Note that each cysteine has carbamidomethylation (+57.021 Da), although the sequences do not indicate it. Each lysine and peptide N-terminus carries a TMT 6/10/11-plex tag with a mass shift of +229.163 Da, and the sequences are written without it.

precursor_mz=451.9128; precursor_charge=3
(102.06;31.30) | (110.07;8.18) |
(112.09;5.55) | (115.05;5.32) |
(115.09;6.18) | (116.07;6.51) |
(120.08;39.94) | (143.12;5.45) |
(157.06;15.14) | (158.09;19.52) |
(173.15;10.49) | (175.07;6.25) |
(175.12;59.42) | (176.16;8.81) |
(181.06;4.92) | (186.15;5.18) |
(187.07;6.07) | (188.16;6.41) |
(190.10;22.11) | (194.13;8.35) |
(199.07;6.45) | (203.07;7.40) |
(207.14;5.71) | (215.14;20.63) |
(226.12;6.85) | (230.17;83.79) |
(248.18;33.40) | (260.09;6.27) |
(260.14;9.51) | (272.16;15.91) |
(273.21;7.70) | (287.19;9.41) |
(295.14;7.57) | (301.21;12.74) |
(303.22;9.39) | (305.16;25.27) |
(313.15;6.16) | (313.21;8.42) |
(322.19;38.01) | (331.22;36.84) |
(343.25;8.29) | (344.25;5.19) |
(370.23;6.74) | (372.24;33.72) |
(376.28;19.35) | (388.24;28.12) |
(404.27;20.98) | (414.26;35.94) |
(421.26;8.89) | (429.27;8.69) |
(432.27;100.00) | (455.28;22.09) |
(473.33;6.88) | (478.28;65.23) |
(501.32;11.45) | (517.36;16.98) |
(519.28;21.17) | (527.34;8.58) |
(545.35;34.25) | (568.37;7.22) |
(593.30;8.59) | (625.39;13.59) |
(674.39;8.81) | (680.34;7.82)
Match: TTLESDGVFR
Match probability: 99%
Other contenders: none
Monoisotopic mass: 1352.7139 Da
Precursor error: +2.0 ppm
Share of listed intensity explained: 62%
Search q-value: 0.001
Organism: Emiliania huxleyi
Stretches of unproven order: none
Matched peaks:
(102.06;31.30) <immonium E> | (110.07;8.18) <unknown> |
(112.09;5.55) <immonium R-NH3> | (115.05;5.32) <unknown> |
(115.09;6.18) <unknown> | (116.07;6.51) <unknown> |
(120.08;39.94) <immonium F> | (143.12;5.45) <unknown> |
(157.06;15.14) <unknown> | (158.09;19.52) <y1-NH3> |
(173.15;10.49) <unknown> | (175.07;6.25) <int(SD-CO)> |
(175.12;59.42) <y1> | (176.16;8.81) <unknown> |
(181.06;4.92) <unknown> | (186.15;5.18) <unknown> |
(187.07;6.07) <unknown> | (188.16;6.41) <unknown> |
(190.10;22.11) <unknown> | (194.13;8.35) <unknown> |
(199.07;6.45) <unknown> | (203.07;7.40) <int(SD)> |
(207.14;5.71) <unknown> | (215.14;20.63) <int(TL)> |
(226.12;6.85) <unknown> | (230.17;83.79) <whole tag> |
(248.18;33.40) <unknown> | (260.09;6.27) <int(SDG)> |
(260.14;9.51) <unknown> | (272.16;15.91) <unknown> |
(273.21;7.70) <unknown> | (287.19;9.41) <unknown> |
(295.14;7.57) <unknown> | (301.21;12.74) <unknown> |
(303.22;9.39) <a1> | (305.16;25.27) <y2-NH3> |
(313.15;6.16) <unknown> | (313.21;8.42) <unknown> |
(322.19;38.01) <y2> | (331.22;36.84) <b1> |
(343.25;8.29) <unknown> | (344.25;5.19) <unknown> |
(370.23;6.74) <unknown> | (372.24;33.72) <unknown> |
(376.28;19.35) <unknown> | (388.24;28.12) <unknown> |
(404.27;20.98) <a2> | (414.26;35.94) <b2-H2O> |
(421.26;8.89) <y3> | (429.27;8.69) <unknown> |
(432.27;100.00) <b2> | (455.28;22.09) <unknown> |
(473.33;6.88) <unknown> | (478.28;65.23) <y4> |
(501.32;11.45) <unknown> | (517.36;16.98) <a3> |
(519.28;21.17) <unknown> | (527.34;8.58) <b3-H2O> |
(545.35;34.25) <b3> | (568.37;7.22) <unknown> |
(593.30;8.59) <y5> | (625.39;13.59) <unknown> |
(674.39;8.81) <b4> | (680.34;7.82) <y6>

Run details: The biological source of the sample is Emiliania huxleyi. Protein cleavage by trypsin. The fragmentation method was HCD, and the measurements were made on Q Exactive HF.